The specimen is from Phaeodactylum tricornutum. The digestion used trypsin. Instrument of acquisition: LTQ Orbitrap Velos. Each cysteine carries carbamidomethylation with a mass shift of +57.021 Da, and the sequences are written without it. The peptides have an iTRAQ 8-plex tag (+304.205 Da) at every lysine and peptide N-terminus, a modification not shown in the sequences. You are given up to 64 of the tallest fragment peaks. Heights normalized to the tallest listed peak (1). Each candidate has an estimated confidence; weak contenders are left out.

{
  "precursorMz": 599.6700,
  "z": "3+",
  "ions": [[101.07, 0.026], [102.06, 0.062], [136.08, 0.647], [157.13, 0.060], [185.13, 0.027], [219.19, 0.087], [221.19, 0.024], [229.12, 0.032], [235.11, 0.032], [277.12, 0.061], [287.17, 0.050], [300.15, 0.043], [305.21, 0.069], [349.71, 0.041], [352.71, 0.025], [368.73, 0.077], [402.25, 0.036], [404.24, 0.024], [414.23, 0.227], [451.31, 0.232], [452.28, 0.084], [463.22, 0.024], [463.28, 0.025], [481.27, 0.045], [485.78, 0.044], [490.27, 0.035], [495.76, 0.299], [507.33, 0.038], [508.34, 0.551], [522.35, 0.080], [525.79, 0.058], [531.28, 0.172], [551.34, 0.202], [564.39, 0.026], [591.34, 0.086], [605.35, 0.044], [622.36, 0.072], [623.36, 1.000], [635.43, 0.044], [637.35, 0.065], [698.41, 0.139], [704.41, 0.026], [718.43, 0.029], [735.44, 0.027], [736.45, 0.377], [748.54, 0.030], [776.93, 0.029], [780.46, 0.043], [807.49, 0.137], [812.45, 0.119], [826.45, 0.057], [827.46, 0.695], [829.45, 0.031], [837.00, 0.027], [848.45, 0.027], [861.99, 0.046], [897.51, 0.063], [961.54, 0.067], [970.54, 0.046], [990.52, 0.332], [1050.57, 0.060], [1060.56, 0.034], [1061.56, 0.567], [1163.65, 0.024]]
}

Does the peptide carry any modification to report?
No, there is none to report.

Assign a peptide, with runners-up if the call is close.
1) FVFEYAIDGK: almost certain, 99%

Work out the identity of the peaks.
[(451.31, "y1"), (508.34, "y2"), (623.36, "y3"), (736.45, "y4"), (368.73, "y4^2"), (807.49, "y5"), (404.24, "y5^2"), (970.54, "y6"), (485.78, "y6^2"), (452.28, "b1"), (551.34, "b2"), (698.41, "b3"), (827.46, "b4"), (990.52, "b5"), (1061.56, "b6"), (605.35, "y3-18"), (718.43, "y4-18"), (157.13, "int. AI-28"), (185.13, "int. AI"), (229.12, "int. ID"), (235.11, "int. YA"), (277.12, "int. FE"), (300.15, "int. AID"), (463.22, "int. YAID"), (102.06, "immonium E"), (136.08, "immonium Y"), (305.21, "tag ion")]

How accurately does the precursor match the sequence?
Expected m/z 599.6729; deviation -4.9 ppm.

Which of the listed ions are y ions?
y1, y2, y3, y4, y5 and y6.